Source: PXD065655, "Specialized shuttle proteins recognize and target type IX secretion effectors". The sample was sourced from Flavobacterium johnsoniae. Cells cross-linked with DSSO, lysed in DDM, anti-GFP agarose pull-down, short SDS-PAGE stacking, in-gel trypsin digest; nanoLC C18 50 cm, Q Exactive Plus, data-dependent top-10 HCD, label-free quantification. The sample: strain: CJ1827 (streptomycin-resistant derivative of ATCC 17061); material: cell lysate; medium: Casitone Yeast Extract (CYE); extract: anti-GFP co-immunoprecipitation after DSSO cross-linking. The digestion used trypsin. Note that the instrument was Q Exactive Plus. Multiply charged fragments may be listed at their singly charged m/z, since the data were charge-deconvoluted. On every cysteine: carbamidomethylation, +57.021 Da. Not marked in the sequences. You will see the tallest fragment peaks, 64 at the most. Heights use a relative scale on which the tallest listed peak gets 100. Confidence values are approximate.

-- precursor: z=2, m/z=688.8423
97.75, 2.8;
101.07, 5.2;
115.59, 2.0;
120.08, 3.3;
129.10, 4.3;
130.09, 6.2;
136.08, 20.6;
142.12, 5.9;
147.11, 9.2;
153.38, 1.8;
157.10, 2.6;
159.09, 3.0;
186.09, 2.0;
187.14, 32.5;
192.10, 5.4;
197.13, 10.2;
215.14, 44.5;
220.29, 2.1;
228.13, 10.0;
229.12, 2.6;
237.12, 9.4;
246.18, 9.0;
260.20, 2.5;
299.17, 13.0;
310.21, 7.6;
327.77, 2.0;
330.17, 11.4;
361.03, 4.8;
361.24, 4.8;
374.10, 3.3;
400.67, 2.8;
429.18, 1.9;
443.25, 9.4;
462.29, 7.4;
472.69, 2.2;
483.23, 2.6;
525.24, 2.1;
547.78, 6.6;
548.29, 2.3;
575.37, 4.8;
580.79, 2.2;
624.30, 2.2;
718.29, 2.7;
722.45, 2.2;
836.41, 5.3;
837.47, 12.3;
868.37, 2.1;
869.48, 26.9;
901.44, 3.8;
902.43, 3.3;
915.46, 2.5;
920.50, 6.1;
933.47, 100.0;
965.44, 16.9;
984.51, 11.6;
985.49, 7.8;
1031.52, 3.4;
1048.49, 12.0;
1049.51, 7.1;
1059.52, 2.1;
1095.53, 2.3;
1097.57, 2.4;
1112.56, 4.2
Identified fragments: 147.11 = y1, 260.20 = y2, 361.24 = y3, 462.29 = y4, 575.37 = y5, 722.45 = y6, 837.47 = y7, 984.51 = y8, 1112.56 = y9, 129.10 = y1-H2O, 130.09 = y1-NH3, 920.50 = y8-CH4SO, 1095.53 = y9-NH3, 547.78 = y9-H2O++, 237.12 = a2, 101.07 = immonium Q, 120.08 = immonium F, 136.08 = immonium Y
Top candidate: YTQM[+15.9949]DFLTTIK [confident, 99%]
PTMs: oxidation on M4
Error: +0.5 ppm
Intensity explained: 23%
Observed mass: 1375.670 Da
Stretches of unproven order: Y1-T2